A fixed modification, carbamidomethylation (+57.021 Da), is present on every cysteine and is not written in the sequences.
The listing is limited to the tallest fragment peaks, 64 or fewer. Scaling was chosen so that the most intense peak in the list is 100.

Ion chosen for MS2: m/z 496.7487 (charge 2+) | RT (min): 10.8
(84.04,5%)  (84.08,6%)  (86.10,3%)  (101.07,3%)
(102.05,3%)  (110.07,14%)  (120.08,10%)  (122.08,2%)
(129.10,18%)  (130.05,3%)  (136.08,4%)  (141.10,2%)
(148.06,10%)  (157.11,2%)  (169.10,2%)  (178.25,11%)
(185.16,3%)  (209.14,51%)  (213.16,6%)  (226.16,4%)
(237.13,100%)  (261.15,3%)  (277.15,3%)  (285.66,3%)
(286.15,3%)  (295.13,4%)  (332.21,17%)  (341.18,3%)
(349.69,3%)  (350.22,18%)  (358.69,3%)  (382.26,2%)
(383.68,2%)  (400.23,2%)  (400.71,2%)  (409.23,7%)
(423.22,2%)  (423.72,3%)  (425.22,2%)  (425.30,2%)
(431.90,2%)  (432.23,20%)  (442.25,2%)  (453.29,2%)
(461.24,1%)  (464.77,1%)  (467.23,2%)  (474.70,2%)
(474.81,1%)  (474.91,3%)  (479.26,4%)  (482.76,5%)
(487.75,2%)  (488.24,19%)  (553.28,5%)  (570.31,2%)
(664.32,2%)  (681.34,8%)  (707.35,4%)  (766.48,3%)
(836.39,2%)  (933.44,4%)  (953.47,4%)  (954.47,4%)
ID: RERQQFE - near certain
Mods: none
Theoretical neutral mass: 991.4835 Da
Mass error: -0.7 ppm
Share of listed intensity explained: 23%
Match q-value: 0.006
Protein match: Translation machinery-associated protein 16 (TMA16, Q96EY4)
Ion assignments: Imm-E-H2O (84.04), Imm-Q (101.07), Imm-E (102.05), Imm-F (120.08), y(1)-H2O (130.05), y(1) (148.06), b(4)-NH3(2+) (277.15), b(4)(2+) (285.66), b(2) (286.15), y(2) (295.13), b(5)-NH3(2+) (341.18), b(5)(2+) (349.69), b(6)(2+) (423.22), b(3)-NH3 (425.22), b(3) (442.25), p-H2O(2+) (487.75), p-NH3(2+) (488.24), b(4)-NH3 (553.28), b(4) (570.31), b(5)-NH3 (681.34), y(5) (707.35), y(6) (836.39)

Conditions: The sample originates from Homo sapiens. Experimental condition: material: cell lysate affinity pull-down; extract: anti-HA pull-down. The peptides come from proteins digested with Glu-C. Fragment spectra were generated by HCD and measured on Orbitrap Fusion Lumos.